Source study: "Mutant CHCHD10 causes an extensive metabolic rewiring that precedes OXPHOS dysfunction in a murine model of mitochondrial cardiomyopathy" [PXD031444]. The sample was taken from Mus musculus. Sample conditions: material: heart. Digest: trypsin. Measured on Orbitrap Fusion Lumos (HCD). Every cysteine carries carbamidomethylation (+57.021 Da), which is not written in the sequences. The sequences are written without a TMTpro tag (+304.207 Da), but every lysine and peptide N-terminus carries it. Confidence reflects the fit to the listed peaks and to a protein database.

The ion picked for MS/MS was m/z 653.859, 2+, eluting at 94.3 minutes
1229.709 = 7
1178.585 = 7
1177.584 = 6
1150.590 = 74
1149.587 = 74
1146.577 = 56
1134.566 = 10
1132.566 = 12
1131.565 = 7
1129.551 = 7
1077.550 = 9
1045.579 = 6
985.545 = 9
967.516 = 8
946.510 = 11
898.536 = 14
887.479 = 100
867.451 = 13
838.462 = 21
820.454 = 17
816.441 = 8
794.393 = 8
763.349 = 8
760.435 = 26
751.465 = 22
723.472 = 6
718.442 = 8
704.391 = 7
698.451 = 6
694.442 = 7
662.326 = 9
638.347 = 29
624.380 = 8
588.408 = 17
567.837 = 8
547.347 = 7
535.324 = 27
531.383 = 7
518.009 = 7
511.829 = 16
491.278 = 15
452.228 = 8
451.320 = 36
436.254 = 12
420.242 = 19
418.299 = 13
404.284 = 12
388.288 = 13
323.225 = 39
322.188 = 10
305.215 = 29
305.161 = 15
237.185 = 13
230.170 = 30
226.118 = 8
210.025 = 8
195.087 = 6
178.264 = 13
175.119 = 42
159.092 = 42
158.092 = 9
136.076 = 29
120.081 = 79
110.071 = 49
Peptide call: DAFLSFFR, 99%
PTMs: only the fixed ones | Monoisotopic mass: 1305.7042 Da | Intensity explained: 33% | Bond coverage: 6 of 7 | Source protein: Alanine--tRNA ligase, mitochondrial (Aars2, Q14CH7) | Residues: 39-46 | Taxon: Mus musculus | Neutral mass: 1305.703 Da
Matched peaks:
1229.709 = 7 [n/a]
1178.585 = 7 [n/a]
1177.584 = 6 [n/a]
1150.590 = 74 [n/a]
1149.587 = 74 [n/a]
1146.577 = 56 [n/a]
1134.566 = 10 [n/a]
1132.566 = 12 [n/a]
1131.565 = 7 [n/a]
1129.551 = 7 [n/a]
1077.550 = 9 [n/a]
1045.579 = 6 [n/a]
985.545 = 9 [n/a]
967.516 = 8 [b6-18]
946.510 = 11 [n/a]
898.536 = 14 [n/a]
887.479 = 100 [y7]
867.451 = 13 [n/a]
838.462 = 21 [b5]
820.454 = 17 [b5-18]
816.441 = 8 [y6]
794.393 = 8 [n/a]
763.349 = 8 [n/a]
760.435 = 26 [n/a]
751.465 = 22 [n/a]
723.472 = 6 [n/a]
718.442 = 8 [n/a]
704.391 = 7 [n/a]
698.451 = 6 [n/a]
694.442 = 7 [n/a]
662.326 = 9 [n/a]
638.347 = 29 [b3]
624.380 = 8 [n/a]
588.408 = 17 [n/a]
567.837 = 8 [n/a]
547.347 = 7 [n/a]
535.324 = 27 [n/a]
531.383 = 7 [n/a]
518.009 = 7 [n/a]
511.829 = 16 [n/a]
491.278 = 15 [b2]
452.228 = 8 [y3-17]
451.320 = 36 [n/a]
436.254 = 12 [n/a]
420.242 = 19 [b1]
418.299 = 13 [n/a]
404.284 = 12 [n/a]
388.288 = 13 [n/a]
323.225 = 39 [n/a]
322.188 = 10 [y2]
305.215 = 29 [cleaved tag]
305.161 = 15 [y2-17]
237.185 = 13 [n/a]
230.170 = 30 [n/a]
226.118 = 8 [n/a]
210.025 = 8 [n/a]
195.087 = 6 [n/a]
178.264 = 13 [n/a]
175.119 = 42 [y1]
159.092 = 42 [n/a]
158.092 = 9 [y1-17]
136.076 = 29 [n/a]
120.081 = 79 [immonium F]
110.071 = 49 [n/a]